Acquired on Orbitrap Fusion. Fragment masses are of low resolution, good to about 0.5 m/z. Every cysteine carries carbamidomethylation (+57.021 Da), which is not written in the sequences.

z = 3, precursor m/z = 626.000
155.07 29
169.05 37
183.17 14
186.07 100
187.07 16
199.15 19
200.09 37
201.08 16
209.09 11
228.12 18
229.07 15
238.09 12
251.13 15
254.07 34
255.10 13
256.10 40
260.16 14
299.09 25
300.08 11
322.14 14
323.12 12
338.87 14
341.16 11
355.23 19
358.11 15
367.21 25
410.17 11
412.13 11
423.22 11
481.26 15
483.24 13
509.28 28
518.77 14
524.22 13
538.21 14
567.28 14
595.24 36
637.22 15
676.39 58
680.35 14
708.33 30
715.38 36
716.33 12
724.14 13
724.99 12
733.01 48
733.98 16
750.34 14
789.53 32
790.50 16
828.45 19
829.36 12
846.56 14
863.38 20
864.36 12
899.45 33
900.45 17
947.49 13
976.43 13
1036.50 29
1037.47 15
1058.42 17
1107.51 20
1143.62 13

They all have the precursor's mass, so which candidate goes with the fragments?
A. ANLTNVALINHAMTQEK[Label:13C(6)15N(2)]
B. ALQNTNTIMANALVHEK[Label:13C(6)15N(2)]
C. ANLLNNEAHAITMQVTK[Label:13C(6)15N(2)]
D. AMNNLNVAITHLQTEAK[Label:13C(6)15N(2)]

C fits best.

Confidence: 0.99
Fragment annotation: 155.07 (y(1)), 169.05 (b(2)-NH3), 186.07 (b(2)), 238.09 (y(2)-H2O), 256.10 (y(2)), 299.09 (b(3)), 355.23 (y(3)), 358.11 (y(6)(2+)), 483.24 (y(4)), 518.77 (y(9)(2+)), 715.38 (y(6)), 716.33 (y(6)+i), 733.01 (y(13)(2+)), 789.53 (y(14)(2+)), 828.45 (y(7)), 829.36 (y(7)+i), 899.45 (y(8)), 900.45 (y(8)+i), 1036.50 (y(9)), 1037.47 (y(9)+i), 1107.51 (y(10))